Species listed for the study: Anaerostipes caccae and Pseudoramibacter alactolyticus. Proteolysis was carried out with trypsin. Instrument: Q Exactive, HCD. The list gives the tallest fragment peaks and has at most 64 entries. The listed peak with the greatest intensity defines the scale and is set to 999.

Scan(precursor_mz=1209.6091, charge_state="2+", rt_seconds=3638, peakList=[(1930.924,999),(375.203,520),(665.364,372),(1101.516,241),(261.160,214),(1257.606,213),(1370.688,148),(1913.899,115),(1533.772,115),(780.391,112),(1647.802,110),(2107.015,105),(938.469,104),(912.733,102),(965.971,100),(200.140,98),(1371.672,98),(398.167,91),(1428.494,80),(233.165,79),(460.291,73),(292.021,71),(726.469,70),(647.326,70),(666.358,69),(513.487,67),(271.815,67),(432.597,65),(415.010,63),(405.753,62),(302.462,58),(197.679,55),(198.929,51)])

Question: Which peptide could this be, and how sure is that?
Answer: FLNIPGENYLGVYSAN(+0.98)EFLTR (near certain)

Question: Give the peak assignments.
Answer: a2 (233.165), b2 (261.160), b3 (375.203), int. PGEN (398.167), y5 (665.364), y6 (780.391), y8 (938.469), y17++ (965.971), y9 (1101.516), y11 (1257.606), y12 (1370.688), y13 (1533.772), y14 (1647.802), y17-NH3 (1913.899), y17 (1930.924)

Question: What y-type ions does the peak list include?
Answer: y5, y6, y8, y9, y11, y12, y13, y14 and y17.

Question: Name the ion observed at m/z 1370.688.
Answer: Peak m/z 1370.688 -> y12: the last 12 residues (LGVYSANEFLTR), charge 1+.

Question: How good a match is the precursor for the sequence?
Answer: m/z (calc) = 1209.6024; error = +5.5 ppm.

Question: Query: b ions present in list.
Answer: b2 and b3.